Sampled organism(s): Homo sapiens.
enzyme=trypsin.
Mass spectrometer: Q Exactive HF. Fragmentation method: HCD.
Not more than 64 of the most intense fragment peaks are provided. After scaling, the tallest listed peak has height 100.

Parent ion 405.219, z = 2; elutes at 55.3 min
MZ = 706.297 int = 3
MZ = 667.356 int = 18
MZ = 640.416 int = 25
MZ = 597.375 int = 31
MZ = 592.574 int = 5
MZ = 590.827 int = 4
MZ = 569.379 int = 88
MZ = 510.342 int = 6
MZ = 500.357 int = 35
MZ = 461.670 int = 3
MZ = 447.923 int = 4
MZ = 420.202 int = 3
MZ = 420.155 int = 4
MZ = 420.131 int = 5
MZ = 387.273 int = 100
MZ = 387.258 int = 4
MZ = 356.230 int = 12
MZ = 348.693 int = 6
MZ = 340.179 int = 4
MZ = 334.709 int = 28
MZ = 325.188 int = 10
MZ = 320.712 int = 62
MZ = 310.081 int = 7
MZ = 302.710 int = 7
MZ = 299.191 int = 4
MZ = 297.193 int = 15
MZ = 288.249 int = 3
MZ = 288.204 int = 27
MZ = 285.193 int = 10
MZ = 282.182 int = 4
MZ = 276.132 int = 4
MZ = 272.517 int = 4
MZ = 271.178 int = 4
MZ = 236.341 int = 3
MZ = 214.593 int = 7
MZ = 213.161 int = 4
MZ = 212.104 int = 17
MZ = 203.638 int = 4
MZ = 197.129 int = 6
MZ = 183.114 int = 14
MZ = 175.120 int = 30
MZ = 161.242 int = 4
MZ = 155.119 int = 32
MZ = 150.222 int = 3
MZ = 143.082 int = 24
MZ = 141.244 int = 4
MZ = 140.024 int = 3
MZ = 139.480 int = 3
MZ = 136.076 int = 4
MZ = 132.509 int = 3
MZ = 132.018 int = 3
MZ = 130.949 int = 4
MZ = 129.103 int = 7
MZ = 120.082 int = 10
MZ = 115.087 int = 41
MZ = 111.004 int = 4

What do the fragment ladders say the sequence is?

Charge 2+ and m/z 405.219 put the neutral mass of the precursor at 808.423 Da.

Here is the y series, read from the C-terminus and starting from water plus a proton (19.018):
y1 175.120: +156.102 = R
y2 288.204: +113.084 = L/I
y3 387.273: +99.069 = V
y4 500.357: +113.084 = L/I
y5 667.356: +166.999 = S(+79.97)
Going from the last y ion to the whole peptide (MH+): 142.07 = maybe A + A

From the N-terminus, the b series, with one proton (1.007) as its origin:
b2 143.082: +142.075 = maybe A + A
b3 310.081: +166.999 = S(+79.97)

Sequence with mass gaps: (142.075 Da)S[Phospho]LVLR. Any L could be I.

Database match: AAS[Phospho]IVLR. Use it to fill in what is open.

- AA: calculated 142.074, observed 142.075
Peptide mass: 808.421 Da (calculated).

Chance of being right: 0.90
Next best: AAS[Phospho]LVIR (confidence 0.05)
Peak labels, taking the likeliest candidate: a_2+ 115.087; b_2+ 143.082; y_1+ 175.120; b_3-H3PO4+ 212.104; IV internal 213.161; y_2-NH3+ 271.178; y_5-H3PO4++ 285.193; y_2+ 288.204; b_3+ 310.081; y_6-H3PO4++ 320.712; b_4-H3PO4+ 325.188; p-H3PO4++ 356.230; y_3+ 387.273; y_4+ 500.357; y_5-H3PO4+ 569.379; y_6-H3PO4+ 640.416; y_5+ 667.356